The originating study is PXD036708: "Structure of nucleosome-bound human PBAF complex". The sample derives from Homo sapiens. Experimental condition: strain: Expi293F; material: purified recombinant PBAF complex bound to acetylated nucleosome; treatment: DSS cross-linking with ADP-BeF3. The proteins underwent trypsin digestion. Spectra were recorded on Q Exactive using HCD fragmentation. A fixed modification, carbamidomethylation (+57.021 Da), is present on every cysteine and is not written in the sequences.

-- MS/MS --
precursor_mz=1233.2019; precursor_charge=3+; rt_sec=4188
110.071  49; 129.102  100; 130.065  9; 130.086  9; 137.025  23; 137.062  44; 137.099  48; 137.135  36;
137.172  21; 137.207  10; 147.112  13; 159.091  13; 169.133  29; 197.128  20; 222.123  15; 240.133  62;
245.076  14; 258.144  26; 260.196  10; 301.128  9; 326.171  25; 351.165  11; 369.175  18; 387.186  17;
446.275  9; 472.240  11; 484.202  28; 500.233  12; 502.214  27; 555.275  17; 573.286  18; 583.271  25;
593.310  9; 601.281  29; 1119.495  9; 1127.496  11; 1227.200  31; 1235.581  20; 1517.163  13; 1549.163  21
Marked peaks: 147.11 = y1, 260.20 = y2, 446.28 = y3, 593.31 = y4, 1235.58 = y9, 1127.50 = y17^2, 1549.16 = y25^2, 258.14 = b2, 387.19 = b3, 502.21 = b4, 601.28 = b5, 129.10 = y1-H2O, 130.09 = y1-NH3, 1517.16 = y25-CH4SO^2, 240.13 = b2-H2O, 369.18 = b3-H2O, 484.20 = b4-H2O, 583.27 = b5-H2O, 573.29 = a5, 1227.20 = precursor-H2O^3, 169.13 = VP-CO internal, 197.13 = VP internal, 245.08 = ED internal, 301.13 = HY internal, 326.17 = PVE internal, 472.24 = KEDV internal, 110.07 = imm(H), 159.09 = imm(W)
Peptide candidates:
* EKEDVPVEMSNGEPGCHYFEQLHYNDM[+15.9949]WLK [90%]
Molecular formula: C162H233N41O53S3 | Monoisotopic mass: 3696.5960 Da | Intensity explained: 72% | Bonds covered: 10 of 29 | Protein: Protein polybromo-1 (PBRM1, Q86U86) | Protein's organism: Homo sapiens | Order not fixed by the main ion series: E1-K2, P6-E13, P14-Q21, L22-D26